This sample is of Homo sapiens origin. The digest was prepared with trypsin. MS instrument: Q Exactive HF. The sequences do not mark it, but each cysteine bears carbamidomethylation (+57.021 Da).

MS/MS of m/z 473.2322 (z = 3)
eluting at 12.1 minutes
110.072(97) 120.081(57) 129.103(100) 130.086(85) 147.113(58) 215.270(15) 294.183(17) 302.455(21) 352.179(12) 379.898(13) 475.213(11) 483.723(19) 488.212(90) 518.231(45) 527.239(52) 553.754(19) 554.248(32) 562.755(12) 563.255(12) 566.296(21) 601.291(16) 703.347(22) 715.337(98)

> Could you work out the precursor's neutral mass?
1416.675 Da = 3 × (m/z − 1.00728).

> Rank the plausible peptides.
RSEN(deam)INHNSAFK
Probability correct: 0.95

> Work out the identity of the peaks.
y1 +K 147.113
y2 +F 294.183
y5 +NSA 566.296
y6 +H 703.347
y6 2+ 352.179
b4 488.212
b5 +I 601.291
b6 +N 715.337
b8 2+ +HN 483.723
b9 2+ +S 527.239
b10 2+ +A 562.755
y1-H2O 129.103
y1-NH3 130.086
b8-NH3 2+ 475.213
b9-H2O 2+ 518.231
b10-H2O 2+ 553.754
b10-NH3 2+ 554.248
Imm-H 110.072
Imm-F 120.081
b10 2+ isotope 563.255

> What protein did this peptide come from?
Complement component C6 (C6, P13671), residues 289 to 300.

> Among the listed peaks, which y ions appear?
y1, y2, y5 and y6.